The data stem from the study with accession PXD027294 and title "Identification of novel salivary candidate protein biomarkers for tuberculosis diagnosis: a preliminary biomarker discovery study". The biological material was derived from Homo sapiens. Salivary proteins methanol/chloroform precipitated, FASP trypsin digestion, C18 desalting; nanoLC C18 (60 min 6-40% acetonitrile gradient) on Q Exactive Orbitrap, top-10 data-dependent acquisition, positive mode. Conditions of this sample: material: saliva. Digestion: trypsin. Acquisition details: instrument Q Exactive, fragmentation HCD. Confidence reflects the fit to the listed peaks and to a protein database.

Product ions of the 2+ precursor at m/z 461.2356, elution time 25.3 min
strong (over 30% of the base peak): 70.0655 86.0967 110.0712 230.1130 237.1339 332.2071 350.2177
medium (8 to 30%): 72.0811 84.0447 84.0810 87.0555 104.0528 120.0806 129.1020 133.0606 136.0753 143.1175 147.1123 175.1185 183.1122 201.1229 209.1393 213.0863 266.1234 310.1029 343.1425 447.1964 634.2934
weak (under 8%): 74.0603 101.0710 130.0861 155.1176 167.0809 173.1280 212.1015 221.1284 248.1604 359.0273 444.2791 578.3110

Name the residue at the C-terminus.
N (asparagine).

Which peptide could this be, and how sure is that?
1) HVIPMNPN - 98%

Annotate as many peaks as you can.
imm(P) 70.0655 | imm(V) 72.0811 | imm(L/I) 86.0967 | imm(N) 87.0555 | imm(M) 104.0528 | imm(H) 110.0712 | y1 133.0606 | a2 209.1393 | y2-18 212.1015 | y2-17 213.0863 | y2 230.1130 | b2 237.1339 | b3-18 332.2071 | internal PMN 343.1425 | b3 350.2177 | b5 578.3110

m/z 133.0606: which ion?
m/z 133.0606 is assigned as y1, that is, the last residue (N), charge 1+.